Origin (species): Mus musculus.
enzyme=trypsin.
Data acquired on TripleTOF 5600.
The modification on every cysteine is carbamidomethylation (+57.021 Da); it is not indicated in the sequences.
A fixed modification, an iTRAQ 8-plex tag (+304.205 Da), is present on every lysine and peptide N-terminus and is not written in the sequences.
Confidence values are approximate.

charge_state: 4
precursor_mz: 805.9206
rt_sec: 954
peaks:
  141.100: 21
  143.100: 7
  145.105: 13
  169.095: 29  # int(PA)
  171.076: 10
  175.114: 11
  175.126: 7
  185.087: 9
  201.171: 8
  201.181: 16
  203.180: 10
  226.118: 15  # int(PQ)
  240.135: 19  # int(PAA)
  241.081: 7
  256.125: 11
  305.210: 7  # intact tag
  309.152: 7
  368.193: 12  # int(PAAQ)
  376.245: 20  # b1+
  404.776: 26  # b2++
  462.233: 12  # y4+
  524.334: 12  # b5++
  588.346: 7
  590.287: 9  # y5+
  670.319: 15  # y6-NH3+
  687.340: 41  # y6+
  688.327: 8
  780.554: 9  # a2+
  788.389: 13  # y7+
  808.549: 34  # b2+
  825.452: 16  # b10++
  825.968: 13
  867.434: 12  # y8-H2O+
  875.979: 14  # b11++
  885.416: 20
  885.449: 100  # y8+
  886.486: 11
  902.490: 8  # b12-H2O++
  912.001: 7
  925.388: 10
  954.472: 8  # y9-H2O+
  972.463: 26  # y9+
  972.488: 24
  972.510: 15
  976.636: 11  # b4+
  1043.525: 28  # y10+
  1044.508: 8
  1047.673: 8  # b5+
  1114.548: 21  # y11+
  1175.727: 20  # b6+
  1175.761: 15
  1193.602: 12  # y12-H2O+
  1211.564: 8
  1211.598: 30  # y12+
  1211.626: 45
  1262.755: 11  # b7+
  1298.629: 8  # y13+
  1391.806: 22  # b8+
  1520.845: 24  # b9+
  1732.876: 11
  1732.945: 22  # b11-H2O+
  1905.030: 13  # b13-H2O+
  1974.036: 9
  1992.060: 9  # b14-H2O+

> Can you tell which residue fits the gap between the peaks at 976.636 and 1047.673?
For a gap of 71.037, the match is alanine (A), with residue mass 71.037.

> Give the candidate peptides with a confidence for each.
* AKPAAQSEEETATSPAASPTPQSAER [99%]

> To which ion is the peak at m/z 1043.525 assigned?
m/z 1043.525 = y10+; the last 10 residues (ASPTPQSAER), charge 1+.

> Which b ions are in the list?
b1, b2, b4, b5, b6, b7, b8, b9, b10 and b11.